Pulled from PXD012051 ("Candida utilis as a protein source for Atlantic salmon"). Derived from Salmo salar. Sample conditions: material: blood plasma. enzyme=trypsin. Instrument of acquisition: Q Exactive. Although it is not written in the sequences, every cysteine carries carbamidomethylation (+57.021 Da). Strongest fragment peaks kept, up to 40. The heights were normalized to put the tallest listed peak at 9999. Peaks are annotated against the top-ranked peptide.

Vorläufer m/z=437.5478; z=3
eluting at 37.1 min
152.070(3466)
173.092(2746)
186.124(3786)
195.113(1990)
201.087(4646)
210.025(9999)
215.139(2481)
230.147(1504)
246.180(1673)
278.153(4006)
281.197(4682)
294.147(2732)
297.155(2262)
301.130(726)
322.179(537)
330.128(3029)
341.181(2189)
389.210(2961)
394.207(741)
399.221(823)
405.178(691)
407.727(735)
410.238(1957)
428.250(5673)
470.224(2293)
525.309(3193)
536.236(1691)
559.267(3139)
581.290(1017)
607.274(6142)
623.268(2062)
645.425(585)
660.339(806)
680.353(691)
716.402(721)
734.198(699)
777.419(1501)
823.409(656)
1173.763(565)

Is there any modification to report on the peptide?
Yes. Reportable: oxidation on M10.

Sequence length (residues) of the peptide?
11 residues in total.

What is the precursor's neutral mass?
Neutral mass: 1309.622 Da; formula: (m/z − 1.00728) × 3.

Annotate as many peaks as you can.
y2 = 294.147, y5 = 623.268, b2 = 186.124, b4 = 428.250, y2-CH4SO = 230.147, y3-H2O = 405.178, b3-H2O = 281.197, b4-H2O = 410.238, AEE internal = 330.128

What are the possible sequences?
GKLEPYAEEM(+15.99)K
P(correct): 99%